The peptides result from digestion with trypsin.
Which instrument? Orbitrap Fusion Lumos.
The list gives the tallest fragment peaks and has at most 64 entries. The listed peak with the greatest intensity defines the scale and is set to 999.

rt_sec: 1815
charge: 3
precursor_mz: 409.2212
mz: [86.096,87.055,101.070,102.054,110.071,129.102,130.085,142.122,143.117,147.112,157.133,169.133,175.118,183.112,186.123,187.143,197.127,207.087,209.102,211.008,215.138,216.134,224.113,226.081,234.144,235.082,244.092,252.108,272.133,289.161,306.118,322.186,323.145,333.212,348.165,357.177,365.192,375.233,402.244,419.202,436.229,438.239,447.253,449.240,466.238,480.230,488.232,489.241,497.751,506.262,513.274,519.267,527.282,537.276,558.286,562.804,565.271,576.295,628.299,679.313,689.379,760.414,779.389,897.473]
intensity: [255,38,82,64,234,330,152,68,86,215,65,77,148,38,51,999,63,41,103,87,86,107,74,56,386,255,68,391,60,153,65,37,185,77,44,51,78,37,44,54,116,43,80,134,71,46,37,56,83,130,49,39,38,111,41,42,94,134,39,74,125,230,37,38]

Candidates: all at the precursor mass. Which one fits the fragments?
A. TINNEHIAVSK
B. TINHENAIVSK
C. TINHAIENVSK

Which one? C, TINHAIENVSK. b and y ions matched: 8 for A, 10 for B and 14 for C.

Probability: 0.99
Peak identities:
  147.112 y1+
  234.144 y2+
  333.212 y3+
  447.253 y4+
  576.295 y5+
  689.379 y6+
  760.414 y7+
  897.473 y8+
  449.240 y8++
  506.262 y9++
  562.804 y10++
  215.138 b2+
  466.238 b4+
  537.276 b5+
  129.102 y1-H2O+
  130.085 y1-NH3+
  216.134 y2-H2O+
  558.286 y5-H2O+
  497.751 y9-NH3++
  197.127 b2-H2O+
  519.267 b5-H2O+
  187.143 a2+
  209.102 internal HA
  224.113 internal NH-CO
  226.081 internal EN-H2O
  244.092 internal EN
  252.108 internal NH
  322.186 internal HAI
  323.145 internal NHA
  357.177 internal IEN
  365.192 internal INH
  436.229 internal INHA
  86.096 imm. L/I
  87.055 imm. N
  102.054 imm. E
  110.071 imm. H